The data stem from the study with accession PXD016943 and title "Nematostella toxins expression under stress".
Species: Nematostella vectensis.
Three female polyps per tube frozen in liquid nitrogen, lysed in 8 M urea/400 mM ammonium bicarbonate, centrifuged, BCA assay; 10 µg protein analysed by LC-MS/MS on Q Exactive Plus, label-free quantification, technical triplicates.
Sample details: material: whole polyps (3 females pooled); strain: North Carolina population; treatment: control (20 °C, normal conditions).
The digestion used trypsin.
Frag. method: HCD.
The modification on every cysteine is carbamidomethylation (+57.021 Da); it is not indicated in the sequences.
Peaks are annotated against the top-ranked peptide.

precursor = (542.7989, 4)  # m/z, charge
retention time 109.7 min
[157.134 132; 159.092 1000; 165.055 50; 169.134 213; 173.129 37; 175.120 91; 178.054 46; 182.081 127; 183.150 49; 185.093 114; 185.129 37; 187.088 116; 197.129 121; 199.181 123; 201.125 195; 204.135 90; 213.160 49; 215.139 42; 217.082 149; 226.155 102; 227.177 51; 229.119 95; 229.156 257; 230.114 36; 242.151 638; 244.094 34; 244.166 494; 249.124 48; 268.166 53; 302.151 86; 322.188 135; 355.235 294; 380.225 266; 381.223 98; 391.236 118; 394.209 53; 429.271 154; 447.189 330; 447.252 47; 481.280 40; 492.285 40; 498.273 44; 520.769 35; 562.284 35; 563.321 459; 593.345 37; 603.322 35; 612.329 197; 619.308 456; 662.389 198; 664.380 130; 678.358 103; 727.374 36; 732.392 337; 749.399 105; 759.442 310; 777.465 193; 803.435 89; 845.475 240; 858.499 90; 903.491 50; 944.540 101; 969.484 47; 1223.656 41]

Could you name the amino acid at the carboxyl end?
Lysine [K].

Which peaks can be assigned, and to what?
244.166 y2 +PK, 391.236 y3 +F, 492.285 y4 +T, 563.321 y5 +A, 662.389 y6 +V, 759.442 y7 +P, 380.225 y7^2, 185.129 b2 +AI, 322.188 b3 +H, 664.380 b6 +KVD, 777.465 b7 +I, 481.280 b9^2 +PS, 1223.656 b11 +FD, 612.329 b11^2, 803.435 b14^2 +WPV, 226.155 y2-H2O, 603.322 b11-H2O^2, 157.134 a2, 169.134 internal PV-CO, 185.093 internal PS, 197.129 internal PV, 201.125 internal DI-CO, 229.119 internal DI, 249.124 internal TF, 268.166 internal PVA, 447.189 internal PSFD, 159.092 imm W

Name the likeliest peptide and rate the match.
AIHKVDIPSFDWPVATFPK (near certain, 99%)

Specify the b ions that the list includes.
b2, b3, b6, b7, b9, b11 and b14.

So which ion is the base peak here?
The annotation at m/z 159.092 is imm W, which stands for the immonium ion of tryptophan.

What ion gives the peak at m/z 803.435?
The ion b14^2 accounts for m/z 803.435: the first 14 residues (AIHKVDIPSFDWPV), charge 2+.

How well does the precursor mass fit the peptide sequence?
Compared with the calculated m/z (542.7939), the error amounts to +9.2 ppm.